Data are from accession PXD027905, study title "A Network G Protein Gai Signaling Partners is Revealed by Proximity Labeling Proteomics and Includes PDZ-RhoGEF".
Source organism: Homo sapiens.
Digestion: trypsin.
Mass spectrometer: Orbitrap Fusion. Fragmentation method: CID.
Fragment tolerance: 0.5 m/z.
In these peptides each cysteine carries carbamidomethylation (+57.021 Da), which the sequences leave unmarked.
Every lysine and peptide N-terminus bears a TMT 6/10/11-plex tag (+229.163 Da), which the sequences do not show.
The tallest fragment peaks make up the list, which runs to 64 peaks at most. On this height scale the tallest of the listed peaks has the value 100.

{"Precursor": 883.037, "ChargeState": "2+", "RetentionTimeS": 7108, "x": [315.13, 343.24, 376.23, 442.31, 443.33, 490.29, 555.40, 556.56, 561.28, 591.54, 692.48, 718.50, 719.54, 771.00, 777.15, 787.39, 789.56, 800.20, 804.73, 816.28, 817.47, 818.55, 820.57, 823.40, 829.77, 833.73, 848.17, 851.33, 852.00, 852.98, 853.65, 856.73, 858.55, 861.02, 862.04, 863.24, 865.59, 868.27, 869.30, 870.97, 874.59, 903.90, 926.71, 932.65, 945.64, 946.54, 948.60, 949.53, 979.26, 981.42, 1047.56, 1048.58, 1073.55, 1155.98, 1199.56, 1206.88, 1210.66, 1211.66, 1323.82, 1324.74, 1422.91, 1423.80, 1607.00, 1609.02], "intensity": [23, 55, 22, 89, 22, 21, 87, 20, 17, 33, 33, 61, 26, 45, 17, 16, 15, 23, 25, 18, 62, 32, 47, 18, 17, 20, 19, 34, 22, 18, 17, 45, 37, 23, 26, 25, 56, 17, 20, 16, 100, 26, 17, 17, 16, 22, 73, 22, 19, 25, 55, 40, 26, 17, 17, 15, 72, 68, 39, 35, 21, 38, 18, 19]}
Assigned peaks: 315.13 a1 | 343.24 b1 | 376.23 y1 | 442.31 b2 | 443.33 b2+i | 490.29 y2 | 555.40 b3 | 556.56 b3+i | 591.54 y3 | 692.48 y4 | 718.50 b4 | 719.54 b4+i | 789.56 a5 | 817.47 b5 | 818.55 b5+i | 820.57 y5 | 945.64 b6 | 948.60 y6 | 949.53 y6+i | 1047.56 y7 | 1048.58 y7+i | 1073.55 b7 | 1210.66 y8 | 1211.66 y8+i | 1323.82 y9 | 1324.74 y9+i | 1422.91 y10
Proposed sequence: IVIYVQQTTNK (almost certain)
Modified residues: only the fixed ones | Share of listed intensity explained: 54% | Bond coverage: 10 of 10 | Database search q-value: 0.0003 | From protein: Rab GTPase-activating protein 1 (RABGAP1, Q9Y3P9) | Protein positions: 329-339 | Observed mass: 1764.059 Da | Residues the ladder does not order: none